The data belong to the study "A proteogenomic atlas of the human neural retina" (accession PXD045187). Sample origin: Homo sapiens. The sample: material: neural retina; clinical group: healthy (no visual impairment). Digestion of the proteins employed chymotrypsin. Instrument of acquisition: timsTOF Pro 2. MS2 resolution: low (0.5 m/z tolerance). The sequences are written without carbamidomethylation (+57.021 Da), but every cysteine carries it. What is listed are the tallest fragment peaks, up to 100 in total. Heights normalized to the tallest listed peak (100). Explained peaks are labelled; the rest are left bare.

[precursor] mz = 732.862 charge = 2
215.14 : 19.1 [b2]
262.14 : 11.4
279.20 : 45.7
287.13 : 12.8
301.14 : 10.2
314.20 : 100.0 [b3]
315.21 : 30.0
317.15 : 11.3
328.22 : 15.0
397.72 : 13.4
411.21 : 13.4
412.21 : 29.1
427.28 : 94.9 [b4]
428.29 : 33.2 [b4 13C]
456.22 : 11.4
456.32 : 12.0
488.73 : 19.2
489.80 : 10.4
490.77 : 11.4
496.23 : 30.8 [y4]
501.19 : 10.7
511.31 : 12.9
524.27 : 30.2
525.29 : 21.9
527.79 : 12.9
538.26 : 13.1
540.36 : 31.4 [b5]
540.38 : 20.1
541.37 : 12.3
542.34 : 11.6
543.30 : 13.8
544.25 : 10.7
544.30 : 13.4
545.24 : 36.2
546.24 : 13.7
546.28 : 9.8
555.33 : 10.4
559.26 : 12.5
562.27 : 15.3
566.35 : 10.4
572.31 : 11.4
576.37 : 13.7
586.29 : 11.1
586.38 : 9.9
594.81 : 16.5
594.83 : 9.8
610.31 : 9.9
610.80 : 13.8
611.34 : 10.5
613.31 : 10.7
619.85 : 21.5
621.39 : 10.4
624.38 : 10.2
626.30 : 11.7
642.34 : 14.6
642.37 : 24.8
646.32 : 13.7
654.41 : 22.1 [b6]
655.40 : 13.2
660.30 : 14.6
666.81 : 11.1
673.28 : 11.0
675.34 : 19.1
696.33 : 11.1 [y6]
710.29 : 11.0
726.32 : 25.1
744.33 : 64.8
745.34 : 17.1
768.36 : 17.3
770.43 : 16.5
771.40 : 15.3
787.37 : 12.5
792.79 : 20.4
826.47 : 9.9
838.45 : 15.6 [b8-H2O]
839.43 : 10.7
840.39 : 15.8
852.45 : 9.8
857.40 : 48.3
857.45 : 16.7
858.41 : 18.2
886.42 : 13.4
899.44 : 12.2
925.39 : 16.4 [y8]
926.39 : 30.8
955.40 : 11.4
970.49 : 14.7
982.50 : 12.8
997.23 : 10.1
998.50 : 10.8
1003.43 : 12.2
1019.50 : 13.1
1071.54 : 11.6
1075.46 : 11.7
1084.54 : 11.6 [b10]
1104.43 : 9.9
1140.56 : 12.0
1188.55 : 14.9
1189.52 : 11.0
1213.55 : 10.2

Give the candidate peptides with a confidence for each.
DVVIINDSLDQAY - very strong, 99%